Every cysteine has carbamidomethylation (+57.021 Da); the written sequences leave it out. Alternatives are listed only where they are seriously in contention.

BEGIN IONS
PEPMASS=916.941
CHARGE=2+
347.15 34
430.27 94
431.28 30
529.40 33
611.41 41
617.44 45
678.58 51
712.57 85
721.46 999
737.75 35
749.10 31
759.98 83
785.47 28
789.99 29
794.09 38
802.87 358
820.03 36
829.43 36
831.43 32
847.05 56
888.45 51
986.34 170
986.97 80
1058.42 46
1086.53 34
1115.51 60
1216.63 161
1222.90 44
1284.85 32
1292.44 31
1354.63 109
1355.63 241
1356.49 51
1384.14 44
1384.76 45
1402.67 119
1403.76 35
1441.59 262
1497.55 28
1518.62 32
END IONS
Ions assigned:
y5+	611.41
y8+	986.34
y9+	1115.51
y10+	1216.63
y12+	1441.59
y12++	721.46
y13++	802.87
b5+	617.44
y12-H2O++	712.57
y13-H2O++	794.09
b7-H2O+	829.43
Candidate: DLYPQTEPYDFGFLK [0.90]
Mods: none | Calculated mass: 1831.8669 Da | Explained intensity: 59% | Backbone bonds with an ion: 6 of 14 | Source protein: Proline iminopeptidase (OsJ_19186, B9FGR9) | Position in protein: 16-30 | Protein's organism: Oryza sativa | Precursor neutral mass: 1831.867 Da | Stretches of unproven order: D1-L2, P4-Q5, P8-D10, F11-K15

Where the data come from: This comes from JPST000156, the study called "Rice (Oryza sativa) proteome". Sampled organism(s): Oryza sativa. Sample details: material: undifferentiated cultured cells; extract: tryptic digest. The digestion used trypsin. Analysis was carried out on LTQ Orbitrap. Fragments were measured at unit resolution, so match them within 0.5 m/z.